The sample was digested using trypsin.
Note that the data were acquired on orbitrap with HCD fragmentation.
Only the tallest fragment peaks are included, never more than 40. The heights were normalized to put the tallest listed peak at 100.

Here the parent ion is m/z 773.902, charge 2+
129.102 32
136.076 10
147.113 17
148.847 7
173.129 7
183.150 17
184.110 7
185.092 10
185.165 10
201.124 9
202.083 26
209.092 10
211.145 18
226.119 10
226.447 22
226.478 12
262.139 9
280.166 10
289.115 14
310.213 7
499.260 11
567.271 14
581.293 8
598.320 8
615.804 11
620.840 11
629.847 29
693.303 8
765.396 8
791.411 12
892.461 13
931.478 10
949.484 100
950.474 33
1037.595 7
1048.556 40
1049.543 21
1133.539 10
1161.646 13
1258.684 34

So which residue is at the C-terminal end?
K (lysine).

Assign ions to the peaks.
y1 (147.113); y2 (262.139); y7 (791.411); y8 (892.461); y9 (949.484); y10 (1048.556); y11 (1161.646); y12 (1258.684); y12^2+ (629.847); b2 (202.083); b3 (289.115); b6 (598.320); y1-18 (129.102); y9-18 (931.478); y12-18^2+ (620.840); b6-17 (581.293); precursor-17^2+ (765.396); internal PL-28 (183.150); internal SP (185.092); internal PL (211.145); internal PLV (310.213)

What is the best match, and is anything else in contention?
SNSPLVGTSTEIVDK [confident]

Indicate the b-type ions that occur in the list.
b2, b3 and b6.

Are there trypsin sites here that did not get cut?
Zero missed sites.